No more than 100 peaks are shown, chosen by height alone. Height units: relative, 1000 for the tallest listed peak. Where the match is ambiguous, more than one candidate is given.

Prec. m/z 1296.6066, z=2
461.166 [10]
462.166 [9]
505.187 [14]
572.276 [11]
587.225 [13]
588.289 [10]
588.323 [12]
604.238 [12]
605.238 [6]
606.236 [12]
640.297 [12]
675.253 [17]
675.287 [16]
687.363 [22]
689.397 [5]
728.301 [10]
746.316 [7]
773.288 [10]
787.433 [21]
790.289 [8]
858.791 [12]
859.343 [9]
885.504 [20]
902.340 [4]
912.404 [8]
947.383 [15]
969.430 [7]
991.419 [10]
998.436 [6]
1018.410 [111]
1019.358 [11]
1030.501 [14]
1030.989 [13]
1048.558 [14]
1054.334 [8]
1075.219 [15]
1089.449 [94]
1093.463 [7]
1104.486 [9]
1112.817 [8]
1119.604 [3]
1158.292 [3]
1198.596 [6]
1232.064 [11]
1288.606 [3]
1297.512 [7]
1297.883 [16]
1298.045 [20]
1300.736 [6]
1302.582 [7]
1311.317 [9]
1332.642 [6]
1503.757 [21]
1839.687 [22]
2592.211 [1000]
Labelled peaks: y5 588.289 | y6 687.363 | y8 885.504 | y9 1048.558 | y10 1119.604 | y14 1503.757 | y20(2+) 1030.501 | b6 604.238 | b7 675.287 | b8 790.289 | b10 1018.410 | b11 1089.449 | precursor 2592.211 | int C(+57.02)ETA 462.166 | b6 isotope 605.238
Match: AC(+57.02)ETAAADEVAPESAAYVVVDTQPK
Chance of being right: 0.90
Modifications: carbamidomethylation on C2 | Formula: C110H174N28O42S | Monoisotopic mass: 2591.2061 Da | Error: -2.9 ppm | Explained intensity: 77% | Cleavages seen: 11 of 24 | Taxon: Caulobacter vibrioides | Measured neutral mass: 2591.199 Da

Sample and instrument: This sample is of Caulobacter vibrioides NA1000 origin. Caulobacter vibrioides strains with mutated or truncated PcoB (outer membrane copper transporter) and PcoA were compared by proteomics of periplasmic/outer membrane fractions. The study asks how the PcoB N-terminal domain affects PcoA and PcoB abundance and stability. Enzyme: trypsin. Note that the instrument was timsTOF Pro.